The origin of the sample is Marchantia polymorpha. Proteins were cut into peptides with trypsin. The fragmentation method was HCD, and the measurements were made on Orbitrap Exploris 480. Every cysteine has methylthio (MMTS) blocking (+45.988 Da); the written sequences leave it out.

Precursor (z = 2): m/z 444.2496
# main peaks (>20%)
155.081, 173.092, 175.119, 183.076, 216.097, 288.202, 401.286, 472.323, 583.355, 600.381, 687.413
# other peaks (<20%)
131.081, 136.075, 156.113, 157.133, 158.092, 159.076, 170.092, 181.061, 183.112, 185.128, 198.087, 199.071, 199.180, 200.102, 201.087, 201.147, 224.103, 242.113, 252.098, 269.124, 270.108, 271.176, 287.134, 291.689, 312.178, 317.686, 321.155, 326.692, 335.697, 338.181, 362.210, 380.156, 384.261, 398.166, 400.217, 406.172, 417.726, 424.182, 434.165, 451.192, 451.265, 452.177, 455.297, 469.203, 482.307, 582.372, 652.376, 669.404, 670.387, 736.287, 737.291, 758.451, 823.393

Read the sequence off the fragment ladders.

A neutral mass of 886.485 Da follows from the precursor at m/z 444.2496 with charge 2+.

We read the y series from the C-terminus, starting from water plus a proton (19.018):
y1 175.119: +156.101 = R
y2 288.202: +113.083 = L/I
y3 401.286: +113.084 = L/I
y4 472.323: +71.037 = A
y5 600.381: +128.058 = Q
y6 687.413: +87.032 = S
y7 758.451: +71.038 = A
From: last y ion; to: whole peptide (MH+); difference: 129.04 = E

Calculated mass 886.487 Da; matched peptide EASQALLR. Telling L from I takes more than these masses.

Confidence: 99%
Ion assignments: 472.323 = y4, 687.413 = y6, 175.119 = y1, 173.092 = a2, 583.355 = y5-NH3, 401.286 = y3, 288.202 = y2, 600.381 = y5, 183.076 = b2-H2O, 216.097 = SQ internal, 287.134 = ASQ internal, 201.087 = b2, 269.124 = ASQ-H2O internal, 270.108 = b3-H2O, 758.451 = y7, 335.697 = y6-NH3++, 198.087 = SQ-H2O internal, 271.176 = y2-NH3, 398.166 = b4-H2O, 469.203 = b5-H2O, 670.387 = y6-NH3, 158.092 = y1-NH3, 384.261 = y3-NH3, 185.128 = AL internal, 455.297 = y4-NH3, 669.404 = y6-H2O, 159.076 = AS internal, 400.217 = SQAL internal, 157.133 = AL-CO internal, 131.081 = AS-CO internal, 200.102 = QA internal